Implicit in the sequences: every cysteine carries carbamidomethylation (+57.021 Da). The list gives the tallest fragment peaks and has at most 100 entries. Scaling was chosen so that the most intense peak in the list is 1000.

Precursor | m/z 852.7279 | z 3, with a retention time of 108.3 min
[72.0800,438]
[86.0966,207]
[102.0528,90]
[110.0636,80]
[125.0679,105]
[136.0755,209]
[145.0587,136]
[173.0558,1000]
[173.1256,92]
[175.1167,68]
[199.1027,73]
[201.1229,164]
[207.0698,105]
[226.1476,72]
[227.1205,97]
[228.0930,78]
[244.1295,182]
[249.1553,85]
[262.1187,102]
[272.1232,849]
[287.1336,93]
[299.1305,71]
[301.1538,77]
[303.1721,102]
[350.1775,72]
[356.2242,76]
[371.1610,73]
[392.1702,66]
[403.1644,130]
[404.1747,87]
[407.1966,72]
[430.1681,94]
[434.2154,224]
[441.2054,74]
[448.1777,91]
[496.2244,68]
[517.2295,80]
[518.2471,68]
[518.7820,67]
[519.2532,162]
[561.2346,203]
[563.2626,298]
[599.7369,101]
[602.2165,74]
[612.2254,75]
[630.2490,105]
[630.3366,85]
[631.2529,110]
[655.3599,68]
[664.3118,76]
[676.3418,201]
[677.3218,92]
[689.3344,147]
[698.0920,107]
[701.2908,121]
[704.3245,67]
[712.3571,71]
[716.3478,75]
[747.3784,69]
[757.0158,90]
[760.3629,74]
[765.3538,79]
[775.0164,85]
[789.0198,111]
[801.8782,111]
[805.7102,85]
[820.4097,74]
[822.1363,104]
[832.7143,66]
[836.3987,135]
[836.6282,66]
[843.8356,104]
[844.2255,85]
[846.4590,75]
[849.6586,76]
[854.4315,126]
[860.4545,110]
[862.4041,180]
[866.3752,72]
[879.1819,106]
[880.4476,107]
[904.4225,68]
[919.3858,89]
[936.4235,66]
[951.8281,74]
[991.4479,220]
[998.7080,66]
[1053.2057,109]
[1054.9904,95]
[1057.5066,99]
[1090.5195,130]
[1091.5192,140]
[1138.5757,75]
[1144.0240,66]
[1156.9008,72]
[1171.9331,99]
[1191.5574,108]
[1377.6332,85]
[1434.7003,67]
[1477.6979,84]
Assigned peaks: 72.08 = V immonium | 86.10 = L/I immonium | 145.06 = a1 | 173.06 = b1 | 175.12 = y1 | 201.12 = internal TV | 244.13 = a2 | 272.12 = b2 | 287.13 = internal TGQ | 303.17 = y2 | 403.16 = b3 | 434.22 = y3 | 496.22 = y8^2+ | 561.23 = b5 | 563.26 = y4 | 630.25 = b6-18 | 676.34 = y5 | 701.29 = b7-18 | 747.38 = y6 | 801.88 = y15-17^2+ | 862.40 = y7 | 866.38 = b8 | 919.39 = b9-18 | 991.45 = y8 | 1090.52 = y9 | 1091.52 = y9 isotope | 1191.56 = y10 | 1477.70 = y13
First choice: [Carbamyl]-EVMGTSAFAAATGQTVEDALEMQR
Reliability: very likely, 90%
Modifications: carbamylation on the N-terminus
Molecular formula: C105H170N30O40S2
Precursor error: -0.5 ppm
Backbone bonds with an ion: 16 of 23
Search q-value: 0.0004
Source protein: Poly(3-hydroxyalkanoate) polymerase subunit PhaE (phaE, I3R9Z3)
Residues: 106-129
Taxon: Haloferax mediterranei
Measured neutral mass: 2555.162 Da

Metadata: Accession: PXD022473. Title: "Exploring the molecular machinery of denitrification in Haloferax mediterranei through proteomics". This sample is of Haloferax mediterranei ATCC 33500 origin. Cleaved with trypsin. Peptides were fragmented with CID.